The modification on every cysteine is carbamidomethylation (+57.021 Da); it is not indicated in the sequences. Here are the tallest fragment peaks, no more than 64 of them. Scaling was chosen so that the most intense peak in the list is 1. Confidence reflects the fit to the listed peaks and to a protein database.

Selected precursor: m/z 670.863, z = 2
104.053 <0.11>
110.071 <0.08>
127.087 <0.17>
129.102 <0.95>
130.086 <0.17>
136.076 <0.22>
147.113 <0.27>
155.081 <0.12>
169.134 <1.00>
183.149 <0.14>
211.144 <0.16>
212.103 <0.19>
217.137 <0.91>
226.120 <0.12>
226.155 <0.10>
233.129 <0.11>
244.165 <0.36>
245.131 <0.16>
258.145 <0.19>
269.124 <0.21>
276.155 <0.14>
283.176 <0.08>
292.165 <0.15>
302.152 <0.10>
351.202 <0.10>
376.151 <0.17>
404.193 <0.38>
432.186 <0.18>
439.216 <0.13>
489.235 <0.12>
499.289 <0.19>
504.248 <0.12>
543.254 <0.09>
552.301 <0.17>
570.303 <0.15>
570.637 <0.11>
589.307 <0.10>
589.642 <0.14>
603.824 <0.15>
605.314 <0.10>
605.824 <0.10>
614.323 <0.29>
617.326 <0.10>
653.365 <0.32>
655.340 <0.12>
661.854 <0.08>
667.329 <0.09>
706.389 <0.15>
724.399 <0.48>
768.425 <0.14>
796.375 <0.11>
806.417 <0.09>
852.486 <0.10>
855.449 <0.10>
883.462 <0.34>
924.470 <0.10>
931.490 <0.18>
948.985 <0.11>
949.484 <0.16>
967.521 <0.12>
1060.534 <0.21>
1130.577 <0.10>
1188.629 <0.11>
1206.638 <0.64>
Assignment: LPYDKPGAPGTPK (0.99)
Matched intensity: 36%; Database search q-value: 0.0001; Measured neutral mass: 1339.711 Da
Fragment annotation: 129.102 y1-H2O; 724.399 y8; 244.165 y2; 614.323 y12^2; 147.113 y1; 136.076 imm Y; 499.289 y5; 376.151 internal PYD; 130.086 y1-NH3; 211.144 b2; 706.389 y8-H2O; 183.149 a2; 489.235 b4; 967.521 y10; 504.248 internal PYDK; 226.120 internal PGA; 605.314 y12-H2O^2; 226.155 y2-H2O; 617.326 b5; 1130.577 y11; 852.486 y9; 661.854 parent-H2O^2; 283.176 internal KPG
Probably co-isolated: IMGPNYKPGKKEDLYEK (3+), giving 245.131 b2; 276.155 y2; 302.152 b3; 439.216 y3; 552.301 y4; 667.329 y5; 796.375 y6; 924.470 y7; 1206.638 y10

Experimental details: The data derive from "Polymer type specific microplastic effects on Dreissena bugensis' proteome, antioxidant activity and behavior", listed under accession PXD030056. This one is from Dreissena rostriformis bugensis. The digesting enzyme was trypsin. The spectra were recorded on Q Exactive HF-X.